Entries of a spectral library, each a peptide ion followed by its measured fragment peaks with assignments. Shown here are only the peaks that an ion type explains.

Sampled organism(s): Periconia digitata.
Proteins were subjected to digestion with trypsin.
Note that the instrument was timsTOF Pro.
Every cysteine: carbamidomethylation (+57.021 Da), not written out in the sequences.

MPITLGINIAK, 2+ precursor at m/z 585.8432
#1 342.180 = 8 "b3"
#2 425.219 = 7 "b4-H2O"
#3 445.275 = 4 "y4"
#4 511.321 = 5 "y10-H2O²⁺"
#5 556.313 = 2 "b5"
#6 615.380 = 36 "y6"
#7 728.466 = 20 "y7"
#8 829.510 = 100 "y8"
#9 840.460 = 15 "b8"
#10 942.595 = 39 "y9"
#11 1024.572 = 2 "b10"
#12 1039.651 = 88 "y10"
Chance of being right: 0.99

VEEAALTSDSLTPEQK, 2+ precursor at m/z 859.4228
#1 229.115 = 2 "b2"
#2 358.158 = 2 "b3"
#3 401.161 = 6 "internal EEAA"
#4 429.195 = 8 "b4"
#5 482.219 = 3 "b5-H2O"
#6 500.228 = 12 "b5"
#7 501.260 = 74 "y4"
#8 584.295 = 4 "y5-H2O"
#9 601.287 = 5 "y11-NH3²⁺"
#10 602.310 = 28 "y5"
#11 613.315 = 33 "b6"
#12 696.354 = 5 "b7-H2O"
#13 714.359 = 32 "b7"
#14 736.869 = 2 "y14-NH3²⁺"
#15 783.396 = 4 "b8-H2O"
#16 801.392 = 3 "b8"
#17 802.420 = 10 "y7"
#18 809.882 = 2 "y15²⁺"
#19 898.408 = 3 "b9-H2O"
#20 916.424 = 4 "b9"
#21 917.450 = 16 "y8"
#22 985.443 = 2 "b10-H2O"
#23 987.451 = 2 "y9-NH3"
#24 1004.486 = 48 "y9"
#25 1088.546 = 3 "a11"
#26 1098.530 = 10 "b11-H2O"
#27 1105.531 = 61 "y10"
#28 1116.552 = 5 "b11"
#29 1199.579 = 11 "b12-H2O"
#30 1217.598 = 32 "b12"
#31 1289.652 = 6 "y12"
#32 1360.714 = 3 "y13"
#33 1443.695 = 2 "b14"
#34 1717.835 = 100 "parent"
Chance of being right: 0.99

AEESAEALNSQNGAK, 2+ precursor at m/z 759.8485
#1 417.155 = 12 "b4"
#2 470.182 = 17 "b5-H2O"
#3 488.197 = 14 "b5"
#4 500.250 = 3 "y5-NH3"
#5 517.264 = 9 "y5"
#6 586.276 = 4 "y12-H2O²⁺"
#7 599.221 = 4 "b6-H2O"
#8 604.300 = 30 "y6"
#9 617.239 = 17 "b6"
#10 650.807 = 7 "y13-H2O²⁺"
#11 670.262 = 15 "b7-H2O"
#12 688.272 = 19 "b7"
#13 701.313 = 6 "y7-NH3"
#14 718.341 = 69 "y7"
#15 724.337 = 3 "y14²⁺"
#16 751.346 = 10 "parent-NH3²⁺"
#17 773.358 = 5 "a8"
#18 783.348 = 9 "b8-H2O"
#19 801.356 = 21 "b8"
#20 813.408 = 3 "y8-H2O"
#21 814.399 = 3 "y8-NH3"
#22 831.426 = 82 "y8"
#23 887.406 = 4 "a9"
#24 902.463 = 100 "y9"
#25 915.387 = 8 "b9"
#26 1014.473 = 6 "y10-NH3"
#27 1031.506 = 61 "y10"
#28 1102.544 = 32 "y11"
#29 1130.503 = 3 "b11"
#30 1189.576 = 39 "y12"
#31 1227.520 = 4 "b12-NH3"
#32 1244.530 = 3 "b12"
#33 1300.596 = 5 "y13-H2O"
#34 1318.604 = 33 "y13"
Chance of being right: 0.99

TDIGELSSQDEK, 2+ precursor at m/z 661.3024
#1 330.158 = 4 "b3"
#2 387.182 = 3 "b4"
#3 391.181 = 5 "y3"
#4 498.220 = 6 "b5-H2O"
#5 502.213 = 4 "y4-NH3"
#6 516.222 = 19 "b5"
#7 519.243 = 12 "y4"
#8 606.264 = 15 "y5"
#9 693.300 = 51 "y6"
#10 716.341 = 3 "b7"
#11 806.384 = 57 "y7"
#12 935.426 = 23 "y8"
#13 974.434 = 7 "y9-H2O"
#14 992.446 = 100 "y9"
#15 1046.467 = 3 "b10"
#16 1105.536 = 44 "y10"
#17 1321.600 = 79 "parent"
Chance of being right: 0.99